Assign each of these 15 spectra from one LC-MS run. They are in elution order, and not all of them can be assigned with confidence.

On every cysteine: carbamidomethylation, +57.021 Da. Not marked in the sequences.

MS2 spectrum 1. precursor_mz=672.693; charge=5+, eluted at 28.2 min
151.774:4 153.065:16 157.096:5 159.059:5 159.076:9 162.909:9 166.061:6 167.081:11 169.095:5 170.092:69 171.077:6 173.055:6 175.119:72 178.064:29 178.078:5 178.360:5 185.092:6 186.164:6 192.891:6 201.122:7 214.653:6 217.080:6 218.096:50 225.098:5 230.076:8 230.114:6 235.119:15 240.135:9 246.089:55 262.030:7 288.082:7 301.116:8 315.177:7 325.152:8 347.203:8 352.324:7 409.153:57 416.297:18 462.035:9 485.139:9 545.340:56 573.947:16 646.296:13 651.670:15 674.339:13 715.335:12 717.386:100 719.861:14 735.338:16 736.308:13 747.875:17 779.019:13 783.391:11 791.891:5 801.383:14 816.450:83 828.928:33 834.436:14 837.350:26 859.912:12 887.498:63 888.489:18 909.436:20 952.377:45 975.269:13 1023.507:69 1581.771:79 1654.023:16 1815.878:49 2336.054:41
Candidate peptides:
1) NMYAGGDSTQMN(+0.98)GDTPHSGGQGGGGHAVGDELKR - strong, 85%
Peak identities: 157.096: int. VG | 173.055: int. GD | 175.119: y1 | 217.080: int. DT | 218.096: a2 | 225.098: int. HS | 230.076: int. GGD | 230.114: int. TQ | 235.119: int. PH | 246.089: b2 | 288.082: int. N(+0.98)GD | 301.116: int. AGGD | 409.153: b3 | 416.297: y3 | 545.340: y4 | 717.386: y6 | 735.338: y23(3+) | 747.875: y16(2+) | 779.019: y24(3+) | 816.450: y7 | 859.912: y18(2+) | 887.498: y8 | 1581.771: y17 | 1815.878: y19

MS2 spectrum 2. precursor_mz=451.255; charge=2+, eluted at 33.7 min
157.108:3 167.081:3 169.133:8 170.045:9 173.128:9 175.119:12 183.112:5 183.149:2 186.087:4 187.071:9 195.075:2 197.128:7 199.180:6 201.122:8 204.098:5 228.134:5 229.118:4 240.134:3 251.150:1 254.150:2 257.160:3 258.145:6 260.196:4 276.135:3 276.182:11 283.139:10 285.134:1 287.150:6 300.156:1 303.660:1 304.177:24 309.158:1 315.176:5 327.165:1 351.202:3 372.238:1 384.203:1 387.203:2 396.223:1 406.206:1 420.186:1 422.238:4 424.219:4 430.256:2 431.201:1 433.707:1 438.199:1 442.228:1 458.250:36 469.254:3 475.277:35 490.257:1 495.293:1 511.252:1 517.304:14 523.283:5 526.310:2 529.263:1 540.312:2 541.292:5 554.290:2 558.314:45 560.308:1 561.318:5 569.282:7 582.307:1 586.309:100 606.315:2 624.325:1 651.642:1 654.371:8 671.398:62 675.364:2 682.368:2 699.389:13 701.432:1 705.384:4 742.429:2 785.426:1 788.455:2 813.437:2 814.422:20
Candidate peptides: not identified

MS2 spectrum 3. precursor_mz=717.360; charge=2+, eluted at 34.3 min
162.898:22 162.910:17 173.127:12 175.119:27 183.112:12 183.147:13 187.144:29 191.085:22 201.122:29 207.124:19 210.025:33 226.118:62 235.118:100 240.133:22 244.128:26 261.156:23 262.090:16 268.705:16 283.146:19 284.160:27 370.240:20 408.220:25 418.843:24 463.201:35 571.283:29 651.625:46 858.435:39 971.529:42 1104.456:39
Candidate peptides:
1) NNPHITSVYFNK - strong, 85%
Peak identities: 244.128: y2-NH3 | 261.156: y2 | 408.220: y3 | 463.201: b4 | 571.283: y4 | 858.435: y7 | 971.529: y8

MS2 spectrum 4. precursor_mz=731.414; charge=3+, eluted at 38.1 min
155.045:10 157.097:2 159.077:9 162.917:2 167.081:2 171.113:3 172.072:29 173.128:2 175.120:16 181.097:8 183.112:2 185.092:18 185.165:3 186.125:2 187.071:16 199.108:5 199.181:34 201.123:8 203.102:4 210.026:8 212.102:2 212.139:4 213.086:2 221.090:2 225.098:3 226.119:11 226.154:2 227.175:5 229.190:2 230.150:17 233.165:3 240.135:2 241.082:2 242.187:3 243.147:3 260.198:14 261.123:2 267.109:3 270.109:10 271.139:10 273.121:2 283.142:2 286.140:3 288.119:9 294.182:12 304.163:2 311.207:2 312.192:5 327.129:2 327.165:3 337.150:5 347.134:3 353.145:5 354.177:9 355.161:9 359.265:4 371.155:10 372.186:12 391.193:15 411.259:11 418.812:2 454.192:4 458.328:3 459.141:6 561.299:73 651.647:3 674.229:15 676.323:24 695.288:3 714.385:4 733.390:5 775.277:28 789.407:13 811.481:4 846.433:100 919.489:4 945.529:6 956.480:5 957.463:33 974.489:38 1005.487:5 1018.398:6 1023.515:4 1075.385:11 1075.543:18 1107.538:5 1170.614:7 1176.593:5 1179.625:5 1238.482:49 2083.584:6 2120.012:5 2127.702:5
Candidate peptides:
1) GNVTKPTIVISHEDDKVVIK - strong, 90%
Peak identities: 155.045: b2-NH3 | 172.072: b2 | 242.187: y2-H2O | 243.147: a3 | 260.198: y2 | 271.139: b3 | 354.177: b4-H2O | 355.161: b4-NH3 | 359.265: y3 | 372.186: b4 | 458.328: y4 | 811.481: b8 | 945.529: y8

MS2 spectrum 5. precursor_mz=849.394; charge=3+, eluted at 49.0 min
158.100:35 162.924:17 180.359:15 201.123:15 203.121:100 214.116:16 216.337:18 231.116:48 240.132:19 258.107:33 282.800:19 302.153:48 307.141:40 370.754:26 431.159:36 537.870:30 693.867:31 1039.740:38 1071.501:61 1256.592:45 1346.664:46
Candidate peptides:
1) MVAAATSNLCEAANASVQGHASEEK - weak, 60%
Peak identities: 203.121: a2 | 231.116: b2 | 302.153: b3 | 1071.501: y10 | 1256.592: y12

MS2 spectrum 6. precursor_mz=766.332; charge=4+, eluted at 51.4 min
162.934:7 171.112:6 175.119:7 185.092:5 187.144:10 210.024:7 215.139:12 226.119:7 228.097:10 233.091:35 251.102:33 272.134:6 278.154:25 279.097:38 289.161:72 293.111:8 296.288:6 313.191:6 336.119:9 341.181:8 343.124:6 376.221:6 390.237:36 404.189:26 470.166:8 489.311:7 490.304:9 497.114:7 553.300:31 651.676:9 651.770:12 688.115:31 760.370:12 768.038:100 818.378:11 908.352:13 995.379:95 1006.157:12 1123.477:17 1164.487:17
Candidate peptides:
1) YDGSTIVPAGHGSEYEEFKSQCTDDNR - strong, 90%
Peak identities: 175.119: y1 | 187.144: int. TI-CO | 215.139: int. TI | 226.119: int. PAG | 251.102: a2 | 272.134: y2-NH3 | 279.097: b2 | 289.161: y2 | 293.111: int. EY | 336.119: b3 | 404.189: y3 | 908.352: y7 | 995.379: y8 | 1123.477: y9

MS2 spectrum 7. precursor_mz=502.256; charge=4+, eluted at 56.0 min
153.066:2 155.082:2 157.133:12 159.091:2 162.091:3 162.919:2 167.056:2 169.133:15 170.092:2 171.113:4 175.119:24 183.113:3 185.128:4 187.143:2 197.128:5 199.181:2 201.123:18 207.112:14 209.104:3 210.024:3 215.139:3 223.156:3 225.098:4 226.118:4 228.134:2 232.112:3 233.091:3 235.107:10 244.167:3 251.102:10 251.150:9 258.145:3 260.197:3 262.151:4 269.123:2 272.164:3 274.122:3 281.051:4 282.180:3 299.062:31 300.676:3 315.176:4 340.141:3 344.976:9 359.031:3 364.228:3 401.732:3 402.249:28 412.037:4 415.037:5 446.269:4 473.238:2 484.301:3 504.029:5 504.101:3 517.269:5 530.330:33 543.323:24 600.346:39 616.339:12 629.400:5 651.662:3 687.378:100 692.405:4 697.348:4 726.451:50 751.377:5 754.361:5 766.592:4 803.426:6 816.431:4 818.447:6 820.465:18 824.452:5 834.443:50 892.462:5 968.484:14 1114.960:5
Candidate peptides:
1) INMAHLCVVGSHAVN(+0.98)GVAR - strong, 90%
Peak identities: 175.119: y1 | 228.134: b2 | 340.141: int. MAH | 402.249: y4 | 517.269: y5 | 616.339: y6 | 687.378: y7 | 824.452: y8 | 968.484: y10

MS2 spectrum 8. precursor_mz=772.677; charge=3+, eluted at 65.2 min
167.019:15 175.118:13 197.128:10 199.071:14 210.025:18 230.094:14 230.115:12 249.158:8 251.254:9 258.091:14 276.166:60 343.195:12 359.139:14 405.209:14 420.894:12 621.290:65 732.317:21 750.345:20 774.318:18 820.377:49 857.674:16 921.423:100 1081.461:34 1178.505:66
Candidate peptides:
1) ITQYLDTN(+0.98)GMPCTAQSEETR - strong, 90%
Peak identities: 175.118: y1 | 197.128: b2-H2O | 230.094: int. PC-CO | 230.115: int. TQ | 258.091: int. PC | 276.166: y2 | 343.195: b3 | 359.139: int. PCT | 405.209: y3 | 621.290: y5 | 732.317: y6-NH3 | 820.377: y7 | 921.423: y8 | 1081.461: y9 | 1178.505: y10

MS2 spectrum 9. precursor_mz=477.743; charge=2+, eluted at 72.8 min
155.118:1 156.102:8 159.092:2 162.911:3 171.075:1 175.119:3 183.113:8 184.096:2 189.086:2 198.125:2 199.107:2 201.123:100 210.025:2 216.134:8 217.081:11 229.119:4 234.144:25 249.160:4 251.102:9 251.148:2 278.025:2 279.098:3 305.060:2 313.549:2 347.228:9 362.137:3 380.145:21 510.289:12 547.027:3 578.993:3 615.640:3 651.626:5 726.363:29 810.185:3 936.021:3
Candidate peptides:
1) DLTDYLSK - strong, 95%
Peak identities: 189.086: int. TD-CO | 201.123: a2 | 216.134: y2-H2O | 217.081: int. TD | 229.119: b2 | 234.144: y2 | 251.102: int. DY-CO | 279.098: int. DY | 347.228: y3 | 362.137: int. TDY-H2O | 380.145: int. TDY | 510.289: y4 | 726.363: y6

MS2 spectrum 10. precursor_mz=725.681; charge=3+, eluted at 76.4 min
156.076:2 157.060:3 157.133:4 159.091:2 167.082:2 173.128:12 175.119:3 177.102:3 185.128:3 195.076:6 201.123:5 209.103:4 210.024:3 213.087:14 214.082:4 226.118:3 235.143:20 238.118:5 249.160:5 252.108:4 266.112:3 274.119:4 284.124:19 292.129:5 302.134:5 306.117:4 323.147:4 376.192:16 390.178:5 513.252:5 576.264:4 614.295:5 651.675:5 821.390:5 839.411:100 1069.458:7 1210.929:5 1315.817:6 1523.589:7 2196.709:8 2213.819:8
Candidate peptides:
1) ETALLSSGFSLDDPQTHSNR - strong, 90%
Peak identities: 157.133: int. AL-CO | 173.128: int. LS-CO | 175.119: y1 | 185.128: int. AL | 201.123: int. LS | 213.087: b2-H2O | 226.118: int. PQ | 274.119: int. SGF-H2O | 284.124: b3-H2O | 292.129: int. SGF | 302.134: b3 | 376.192: y3 | 513.252: y4 | 614.295: y5 | 821.390: y7-H2O | 839.411: y7 | 1069.458: y9

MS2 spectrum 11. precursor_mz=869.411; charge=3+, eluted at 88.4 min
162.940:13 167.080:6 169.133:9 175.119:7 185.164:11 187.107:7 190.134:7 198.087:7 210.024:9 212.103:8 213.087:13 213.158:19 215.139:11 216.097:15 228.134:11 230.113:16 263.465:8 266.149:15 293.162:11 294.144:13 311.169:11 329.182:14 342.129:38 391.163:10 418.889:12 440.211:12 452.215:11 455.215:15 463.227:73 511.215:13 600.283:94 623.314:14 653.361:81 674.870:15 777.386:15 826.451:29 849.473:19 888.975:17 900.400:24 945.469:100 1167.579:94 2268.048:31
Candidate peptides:
1) QTVQMESQIYETPEDIIHGSGSR isolated at M+1 - strong, 90%
Peak identities: 175.119: y1 | 212.103: b2-H2O | 213.087: b2-NH3 | 230.113: b2 | 311.169: b3-H2O | 329.182: b3 | 342.129: int. PED | 440.211: b4-NH3 | 455.215: int. PEDI | 463.227: y5 | 600.283: y6 | 826.451: y8 | 1167.579: y11

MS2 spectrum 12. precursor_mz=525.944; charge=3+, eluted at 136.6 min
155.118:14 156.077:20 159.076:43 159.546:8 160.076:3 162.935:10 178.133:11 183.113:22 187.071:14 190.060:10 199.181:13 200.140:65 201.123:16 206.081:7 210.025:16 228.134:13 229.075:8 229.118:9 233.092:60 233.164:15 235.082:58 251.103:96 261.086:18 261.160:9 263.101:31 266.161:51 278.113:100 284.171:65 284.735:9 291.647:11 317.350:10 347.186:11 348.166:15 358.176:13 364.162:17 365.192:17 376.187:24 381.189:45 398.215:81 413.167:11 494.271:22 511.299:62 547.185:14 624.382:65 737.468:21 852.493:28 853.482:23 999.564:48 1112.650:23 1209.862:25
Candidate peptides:
1) ADYNLFDLLLNHK - very strong, 99%
Peak identities: 159.076: a2 | 187.071: b2 | 266.161: y2-H2O | 284.171: y2 | 365.192: int. LNH | 376.187: int. LFD | 381.189: y3-NH3 | 398.215: y3 | 494.271: y4-NH3 | 511.299: y4 | 624.382: y5 | 737.468: y6 | 852.493: y7 | 999.564: y8 | 1112.650: y9

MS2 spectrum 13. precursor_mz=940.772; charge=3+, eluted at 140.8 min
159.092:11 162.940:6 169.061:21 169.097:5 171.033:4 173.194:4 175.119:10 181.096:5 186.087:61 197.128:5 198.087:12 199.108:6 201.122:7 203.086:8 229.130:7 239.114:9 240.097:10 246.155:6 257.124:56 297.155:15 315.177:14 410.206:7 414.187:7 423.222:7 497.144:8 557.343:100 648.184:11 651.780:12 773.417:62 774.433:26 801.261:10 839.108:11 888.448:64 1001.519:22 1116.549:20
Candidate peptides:
1) NAAMADSFLEHMCLLDIDSEPTIAR - strong, 90%
Peak identities: 169.061: b2-NH3 | 175.119: y1 | 181.096: int. PT-H2O | 186.087: b2 | 199.108: int. PT | 203.086: int. AM | 229.130: a3 | 239.114: b3-H2O | 240.097: b3-NH3 | 246.155: y2 | 257.124: b3 | 557.343: y5 | 773.417: y7 | 888.448: y8 | 1001.519: y9 | 1116.549: y10

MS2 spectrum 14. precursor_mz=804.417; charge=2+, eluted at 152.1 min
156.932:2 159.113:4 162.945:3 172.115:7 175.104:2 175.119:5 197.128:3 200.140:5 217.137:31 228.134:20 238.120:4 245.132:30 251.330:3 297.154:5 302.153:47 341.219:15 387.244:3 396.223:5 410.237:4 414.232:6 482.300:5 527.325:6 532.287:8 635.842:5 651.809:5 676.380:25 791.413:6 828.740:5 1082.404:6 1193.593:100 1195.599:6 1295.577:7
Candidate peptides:
1) MLGLPSAFDMVLTGR - strong, 85%
Peak identities: 175.119: y1 | 217.137: a2 | 245.132: b2 | 302.153: b3 | 527.325: y5-H2O | 676.380: y6 | 791.413: y7 | 1193.593: y11

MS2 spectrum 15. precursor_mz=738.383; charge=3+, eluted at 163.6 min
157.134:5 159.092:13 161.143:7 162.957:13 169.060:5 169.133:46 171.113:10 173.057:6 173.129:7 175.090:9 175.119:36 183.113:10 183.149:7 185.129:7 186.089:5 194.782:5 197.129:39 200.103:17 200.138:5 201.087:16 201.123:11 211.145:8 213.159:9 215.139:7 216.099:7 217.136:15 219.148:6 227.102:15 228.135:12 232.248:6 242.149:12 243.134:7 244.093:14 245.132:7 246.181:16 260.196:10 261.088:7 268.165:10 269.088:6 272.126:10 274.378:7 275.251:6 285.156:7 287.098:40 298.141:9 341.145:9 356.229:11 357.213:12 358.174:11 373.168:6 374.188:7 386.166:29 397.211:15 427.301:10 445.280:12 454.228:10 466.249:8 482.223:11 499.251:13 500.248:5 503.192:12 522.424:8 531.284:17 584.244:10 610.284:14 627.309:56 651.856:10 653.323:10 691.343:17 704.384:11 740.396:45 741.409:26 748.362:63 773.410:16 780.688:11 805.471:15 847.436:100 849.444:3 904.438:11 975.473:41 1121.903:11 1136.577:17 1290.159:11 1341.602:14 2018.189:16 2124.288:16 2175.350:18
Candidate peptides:
1) N(+0.98)GNVIQIPVAEMVVGDMAQVK - strong, 90%
2) NGN(+0.98)VIQIPVAEMVVGDMAQVK - very weak, 5%
The peaks do not settle the modification site.
Peak identities, assuming the first: 173.057: b2 | 246.181: y2 | 268.165: int. PVA | 269.088: b3-H2O | 272.126: int. VGD | 287.098: b3 | 356.229: y3-H2O | 357.213: y3-NH3 | 358.174: a4 | 386.166: b4 | 397.211: int. PVAE | 445.280: y4 | 482.223: b5-NH3 | 499.251: b5 | 610.284: b6-NH3 | 627.309: b6 | 691.343: y6 | 740.396: b7 | 748.362: y7 | 847.436: y8 | 849.444: y16-NH3(2+) | 1136.577: b11

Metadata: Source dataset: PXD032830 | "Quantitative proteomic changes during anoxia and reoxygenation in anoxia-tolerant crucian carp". Recorded for this sample: organism: Carassius carassius. Digestion was done with trypsin. Instrument: Q Exactive.